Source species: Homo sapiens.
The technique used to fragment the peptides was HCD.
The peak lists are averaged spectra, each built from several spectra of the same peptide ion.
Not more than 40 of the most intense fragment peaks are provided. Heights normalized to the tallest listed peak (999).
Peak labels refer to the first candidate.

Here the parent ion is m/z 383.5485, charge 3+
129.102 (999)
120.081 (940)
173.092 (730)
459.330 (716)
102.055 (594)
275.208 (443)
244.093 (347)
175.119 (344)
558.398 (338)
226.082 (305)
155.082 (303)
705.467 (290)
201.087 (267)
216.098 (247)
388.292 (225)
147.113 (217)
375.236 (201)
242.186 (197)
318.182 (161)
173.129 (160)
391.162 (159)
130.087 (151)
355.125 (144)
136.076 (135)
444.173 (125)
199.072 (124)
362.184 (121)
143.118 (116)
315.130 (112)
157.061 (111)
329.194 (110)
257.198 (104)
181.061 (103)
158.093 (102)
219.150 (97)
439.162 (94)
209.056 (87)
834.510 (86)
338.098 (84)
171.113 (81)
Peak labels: 147.113 (y1+ +K); 275.208 (y2+ +K); 388.292 (y3+ +L); 459.330 (y4+ +A); 558.398 (y5+ +V); 705.467 (y6+ +F); 834.510 (y7+ +E); 201.087 (b2+ +AE); 315.130 (b3+ +N); 444.173 (b4+ +E); 129.102 (y1-H2O+); 130.087 (y1-NH3+); 257.198 (y2-H2O+); 173.092 (a2+); 143.118 (int(VA-CO)); 171.113 (int(VA)); 216.098 (int(EN-CO)); 226.082 (int(EN-H2O)); 242.186 (int(LK)); 244.093 (int(EN)); 318.182 (int(FVA)); 391.162 (int(NEF)); 102.055 (E immonium); 120.081 (F immonium)
Peptide: AENEFVALKK
Confidence: 0.99
Other possibilities: none in contention
PTMs: none | Theoretical neutral mass: 1147.6237 Da | Explained intensity: 77% | Backbone bonds with an ion: 8 of 9 | Order not fixed by the main ion series: A1-E2